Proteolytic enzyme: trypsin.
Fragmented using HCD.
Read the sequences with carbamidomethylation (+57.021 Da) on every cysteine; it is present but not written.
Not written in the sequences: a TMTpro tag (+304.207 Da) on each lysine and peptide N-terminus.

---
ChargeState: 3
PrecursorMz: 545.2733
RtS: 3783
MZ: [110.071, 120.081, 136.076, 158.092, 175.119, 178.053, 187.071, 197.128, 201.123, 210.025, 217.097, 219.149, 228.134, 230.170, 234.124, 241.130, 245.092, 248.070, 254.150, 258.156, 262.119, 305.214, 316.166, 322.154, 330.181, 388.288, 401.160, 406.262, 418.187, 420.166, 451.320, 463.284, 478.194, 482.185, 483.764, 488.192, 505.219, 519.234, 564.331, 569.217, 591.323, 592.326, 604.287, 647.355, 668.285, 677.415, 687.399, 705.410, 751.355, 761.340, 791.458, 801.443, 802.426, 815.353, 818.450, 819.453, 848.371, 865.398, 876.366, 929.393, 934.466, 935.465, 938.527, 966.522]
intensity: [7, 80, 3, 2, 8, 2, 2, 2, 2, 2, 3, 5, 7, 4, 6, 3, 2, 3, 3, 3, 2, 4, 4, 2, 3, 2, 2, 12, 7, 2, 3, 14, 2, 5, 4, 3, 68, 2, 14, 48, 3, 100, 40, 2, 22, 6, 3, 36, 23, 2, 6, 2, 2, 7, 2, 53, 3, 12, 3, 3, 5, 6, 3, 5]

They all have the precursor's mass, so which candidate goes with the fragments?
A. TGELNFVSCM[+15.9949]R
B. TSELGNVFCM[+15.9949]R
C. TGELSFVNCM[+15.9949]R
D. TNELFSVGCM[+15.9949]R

A, namely TGELNFVSCM[+15.9949]R.

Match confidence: firm, 99%
Fragment assignments:
120.081  F immonium
158.092  y1-NH3+
175.119  y1+
187.071  internal GE
228.134  internal LN
234.124  internal NF-CO
248.070  internal SC
258.156  y2-CH4SO+
262.119  internal NF
305.214  intact tag
322.154  y2+
406.262  b1+
418.187  y3-CH4SO+
463.284  b2+
482.185  y3+
505.219  y4-CH4SO+
564.331  a3+
569.217  y4+
592.326  b3+
604.287  y5-CH4SO+
668.285  y5+
677.415  a4+
687.399  b4-H2O+
705.410  b4+
751.355  y6-CH4SO+
791.458  a5+
801.443  b5-H2O+
802.426  b5-NH3+
815.353  y6+
819.453  b5+
865.398  y7-CH4SO+
929.393  y7+
938.527  a6+
966.522  b6+